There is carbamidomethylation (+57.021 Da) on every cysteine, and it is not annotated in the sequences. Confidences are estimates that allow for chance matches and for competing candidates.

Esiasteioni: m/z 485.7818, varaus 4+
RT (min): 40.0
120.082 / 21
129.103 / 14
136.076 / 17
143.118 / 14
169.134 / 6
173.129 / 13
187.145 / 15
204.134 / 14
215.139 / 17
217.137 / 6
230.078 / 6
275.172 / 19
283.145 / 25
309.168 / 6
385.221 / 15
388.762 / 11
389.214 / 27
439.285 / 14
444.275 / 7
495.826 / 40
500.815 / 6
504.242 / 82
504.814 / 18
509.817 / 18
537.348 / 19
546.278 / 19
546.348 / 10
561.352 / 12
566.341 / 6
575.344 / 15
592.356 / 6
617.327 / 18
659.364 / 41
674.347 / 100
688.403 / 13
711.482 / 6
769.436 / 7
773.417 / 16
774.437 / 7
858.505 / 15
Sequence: EPVRKVTLLMVGLDNAGK - fairly high
Modifications: none
Formula: C85H150N24O25S
Calculated mass: 1939.0925 Da
Share of listed intensity explained: 48%
Bond coverage: 7 of 17
Taxon: Homo sapiens
Observed mass: 1939.098 Da
Stretches of unproven order: E1-M10, G17-K18
Peak assignments: 204.134 y2, 275.172 y3, 389.214 y4, 504.242 y5, 617.327 y6, 309.168 y6 2+, 674.347 y7, 773.417 y8, 129.103 y1-H2O, 592.356 b5-H2O, 575.344 b10-H2O 2+, 187.145 TL-CO internal, 215.139 TL internal, 230.078 DN internal

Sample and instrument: Sampled organism(s): Homo sapiens. Digestion protease: trypsin. How were the ions fragmented? By HCD.